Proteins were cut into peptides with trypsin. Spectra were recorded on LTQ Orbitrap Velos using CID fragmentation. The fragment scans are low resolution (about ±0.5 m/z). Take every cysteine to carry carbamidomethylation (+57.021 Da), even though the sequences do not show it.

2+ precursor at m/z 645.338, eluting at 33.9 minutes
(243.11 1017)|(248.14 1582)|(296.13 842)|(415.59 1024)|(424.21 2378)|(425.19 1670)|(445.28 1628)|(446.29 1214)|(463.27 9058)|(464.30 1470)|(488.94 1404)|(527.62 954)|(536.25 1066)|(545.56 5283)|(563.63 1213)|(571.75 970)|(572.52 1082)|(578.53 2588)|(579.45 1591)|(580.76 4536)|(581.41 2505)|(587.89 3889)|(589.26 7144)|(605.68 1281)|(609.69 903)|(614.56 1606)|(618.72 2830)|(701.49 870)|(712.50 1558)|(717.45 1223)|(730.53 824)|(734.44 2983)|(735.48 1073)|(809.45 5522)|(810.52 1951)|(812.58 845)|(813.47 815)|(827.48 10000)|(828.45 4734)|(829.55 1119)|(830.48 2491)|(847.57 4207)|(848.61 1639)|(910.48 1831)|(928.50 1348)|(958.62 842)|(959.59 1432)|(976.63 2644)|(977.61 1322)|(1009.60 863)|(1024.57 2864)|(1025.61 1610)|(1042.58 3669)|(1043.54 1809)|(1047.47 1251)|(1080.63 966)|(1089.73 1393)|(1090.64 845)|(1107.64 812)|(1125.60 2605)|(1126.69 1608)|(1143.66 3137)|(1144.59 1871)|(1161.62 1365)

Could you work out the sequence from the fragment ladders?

Precursor record: m/z 645.338 | charge 2+ | neutral mass 1288.661 Da.

y ladder as read from the C-terminus, with water plus a proton (19.018) as the base:
y2 248.14: +229.12 = tentatively D + N, or K/Q + T, order unknown
y4 463.27: +215.13 = tentatively K/Q + S, or N + T, order unknown
y6 734.44: +271.17 = tentatively D + R, order unknown
y7 847.57: +113.13 = L/I
y8 976.63: +129.06 = E
y9 1089.73: +113.10 = L/I
Between the last y ion and the whole peptide (MH+): 199.94 = tentatively A + E, or L/I + S, or T + V, order unknown

b series from the N-terminal end, starting value H+ (1.007):
b 712.50: +711.49 = a gap, not read here
b 827.48: +114.98 = D
b 928.50: +101.02 = T
b 1042.58: +114.08 = N
b 1143.66: +101.08 = T
Step from the last b ion to MH+ less water: 128.00 = K/Q

The complement of y 734.44 lies 156.26 from b 712.50: R

These steps get as far as <199.94>LELRDTNT(K/Q), leaving the gaps open. Leu and Ile weigh the same, so both are written L.

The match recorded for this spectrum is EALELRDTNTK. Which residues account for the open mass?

EA weighs 200.080, for the gap of 199.94.
Calculated mass 1288.662 Da; observed 1288.661 Da.

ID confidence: almost certain
Assigned peaks:
248.14,y2
445.28,y4-H2O
463.27,y4
464.30,y4 iso1
488.94,y8 2+
545.56,y9 2+
580.76,y10 2+
712.50,b6
717.45,y6-NH3
734.44,y6
735.48,y6 iso1
809.45,b7-H2O
827.48,b7
828.45,b7 iso1
830.48,y7-NH3
847.57,y7
848.61,y7 iso1
910.48,b8-H2O
928.50,b8
959.59,y8-NH3
976.63,y8
977.61,y8 iso1
1024.57,b9-H2O
1042.58,b9
1043.54,b9 iso1
1089.73,y9
1090.64,y9 iso1
1125.60,b10-H2O
1126.69,b10-H2O iso1
1143.66,b10
1144.59,b10 iso1